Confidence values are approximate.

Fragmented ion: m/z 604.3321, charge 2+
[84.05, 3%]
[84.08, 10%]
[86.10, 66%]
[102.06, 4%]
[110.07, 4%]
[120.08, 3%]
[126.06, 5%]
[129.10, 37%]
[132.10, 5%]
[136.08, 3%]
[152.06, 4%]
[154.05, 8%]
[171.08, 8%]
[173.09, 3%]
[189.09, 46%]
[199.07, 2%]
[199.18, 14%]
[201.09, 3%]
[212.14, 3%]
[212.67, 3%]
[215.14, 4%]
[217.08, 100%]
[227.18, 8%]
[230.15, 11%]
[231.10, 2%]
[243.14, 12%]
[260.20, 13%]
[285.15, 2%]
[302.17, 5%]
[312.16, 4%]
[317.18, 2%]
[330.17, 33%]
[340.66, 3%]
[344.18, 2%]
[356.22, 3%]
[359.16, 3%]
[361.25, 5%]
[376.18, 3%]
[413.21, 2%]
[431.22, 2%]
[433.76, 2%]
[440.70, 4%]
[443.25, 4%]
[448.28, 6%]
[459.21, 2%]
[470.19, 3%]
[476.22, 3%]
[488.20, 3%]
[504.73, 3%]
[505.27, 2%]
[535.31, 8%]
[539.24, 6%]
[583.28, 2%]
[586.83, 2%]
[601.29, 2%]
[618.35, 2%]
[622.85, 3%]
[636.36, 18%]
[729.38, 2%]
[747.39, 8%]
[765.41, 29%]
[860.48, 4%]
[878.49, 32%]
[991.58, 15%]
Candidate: SEILETSSTKL
Confidence in the match: high
Modifications: none | Elemental formula: C51H90N12O21 | Precursor error: +12.7 ppm | Intensity explained: 79% | Cleavages seen: 9 of 10 | Protein match: BCL-6 corepressor (BCOR, Q6W2J9) | Taxon: Homo sapiens | Measured neutral mass: 1206.650 Da
Identified fragments:
  132.10 y1
  260.20 y2
  361.25 y3
  448.28 y4
  535.31 y5
  636.36 y6
  765.41 y7
  878.49 y8
  991.58 y9
  217.08 b2
  330.17 b3
  443.25 b4
  618.35 y6-H2O
  747.39 y7-H2O
  860.48 y8-H2O
  199.07 b2-H2O
  312.16 b3-H2O
  189.09 a2
  302.17 a3
  199.18 int(IL-CO)
  212.14 int(TK-H2O)
  215.14 int(EI-CO)
  227.18 int(IL)
  230.15 int(TK)
  231.10 int(ET)
  243.14 int(EI)
  317.18 int(STK)
  344.18 int(LET)
  356.22 int(EIL)
  431.22 int(LETS)
  84.05 E-H2O immonium
  84.08 K-NH3 immonium
  86.10 L/I immonium
  102.06 E immonium

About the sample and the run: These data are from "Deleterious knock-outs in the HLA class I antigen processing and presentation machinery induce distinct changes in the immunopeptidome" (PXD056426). organism=Homo sapiens. Conditions of this sample: strain: HAP1; material: cultured cells; extract: HLA class I immunopeptides (W6/32 immunoprecipitation). Digestion: none; peptides measured without protease treatment. The fragmentation method was HCD, and the measurements were made on Q Exactive HF.